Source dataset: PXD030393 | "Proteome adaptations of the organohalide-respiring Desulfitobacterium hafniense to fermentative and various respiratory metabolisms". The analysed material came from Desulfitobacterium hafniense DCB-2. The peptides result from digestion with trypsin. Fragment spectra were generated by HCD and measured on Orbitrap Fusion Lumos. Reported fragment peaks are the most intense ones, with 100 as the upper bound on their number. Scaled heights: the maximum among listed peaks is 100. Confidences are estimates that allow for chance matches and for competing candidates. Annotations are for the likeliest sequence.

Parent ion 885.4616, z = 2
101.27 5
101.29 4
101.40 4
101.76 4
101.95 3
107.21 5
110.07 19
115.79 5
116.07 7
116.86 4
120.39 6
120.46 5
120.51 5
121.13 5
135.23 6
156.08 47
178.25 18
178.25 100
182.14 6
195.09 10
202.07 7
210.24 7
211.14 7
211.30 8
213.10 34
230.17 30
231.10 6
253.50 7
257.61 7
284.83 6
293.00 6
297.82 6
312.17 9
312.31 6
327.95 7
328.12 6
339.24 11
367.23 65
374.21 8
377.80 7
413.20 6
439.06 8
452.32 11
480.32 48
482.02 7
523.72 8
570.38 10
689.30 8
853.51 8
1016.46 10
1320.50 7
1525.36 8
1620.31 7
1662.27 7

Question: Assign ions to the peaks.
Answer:
  110.07 H immonium
  156.08 y1
  195.09 y2-H2O
  213.10 y2
  230.17 intact tag
  312.17 y3
  339.24 a1
  367.23 b1
  374.21 internal PIY
  452.32 a2
  480.32 b2
  853.51 b5

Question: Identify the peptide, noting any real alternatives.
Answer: (tmt)-HIPIYITEDM(ox)VGH
Confidence: 98%

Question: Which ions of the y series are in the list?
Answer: y1, y2 and y3.

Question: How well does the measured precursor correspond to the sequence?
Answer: Error in ppm: +3.7 (calculated m/z 885.4583).